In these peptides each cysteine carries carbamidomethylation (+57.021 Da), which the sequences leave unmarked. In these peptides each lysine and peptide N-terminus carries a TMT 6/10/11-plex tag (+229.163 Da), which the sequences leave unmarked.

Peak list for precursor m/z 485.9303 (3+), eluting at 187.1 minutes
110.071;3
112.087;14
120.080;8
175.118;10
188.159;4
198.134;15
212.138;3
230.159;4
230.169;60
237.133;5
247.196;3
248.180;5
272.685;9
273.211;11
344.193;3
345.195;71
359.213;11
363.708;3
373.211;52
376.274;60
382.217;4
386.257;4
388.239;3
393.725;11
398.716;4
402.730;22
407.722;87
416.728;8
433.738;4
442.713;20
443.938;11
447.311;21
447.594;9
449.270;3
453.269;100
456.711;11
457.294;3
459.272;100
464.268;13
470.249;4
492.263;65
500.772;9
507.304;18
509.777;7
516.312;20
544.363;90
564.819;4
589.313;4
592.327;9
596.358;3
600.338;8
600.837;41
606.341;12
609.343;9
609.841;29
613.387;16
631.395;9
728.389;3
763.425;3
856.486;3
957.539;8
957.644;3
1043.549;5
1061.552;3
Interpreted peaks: 453.269 (p-H3PO4^3) | 544.363 (y3) | 407.722 (b5-H3PO4^2) | 345.195 (b1) | 492.263 (b2) | 230.169 (cleaved tag) | 376.274 (y1) | 373.211 (b4^2) | 447.311 (y2) | 507.304 (y7-H3PO4^2) | 613.387 (y4-H3PO4) | 112.087 (imm R-NH3) | 464.268 (a2) | 456.711 (b5^2) | 272.685 (y3^2) | 120.080 (imm F) | 589.313 (b3) | 728.389 (b4-NH3)
Potential peptides:
#1 DFPRS(+79.97)PAK, probability 0.99
Chemical formula: C57[13C]8H105N14[15N]2O19P
Monoisotopic mass: 1454.7689 Da
Explained intensity: 60%
Bonds covered: 7 of 7
Source protein: CTP synthase (CHLRE_09g406050v5, A0A2K3DF88)
Organism: Chlamydomonas reinhardtii
Precursor neutral mass: 1454.769 Da

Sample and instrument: The sample was prepared from Chlamydomonas reinhardtii. Sample details: method: TMT 6-plex, Q Exactive Plus. The proteins underwent trypsin digestion. MS2 fragmentation method: HCD.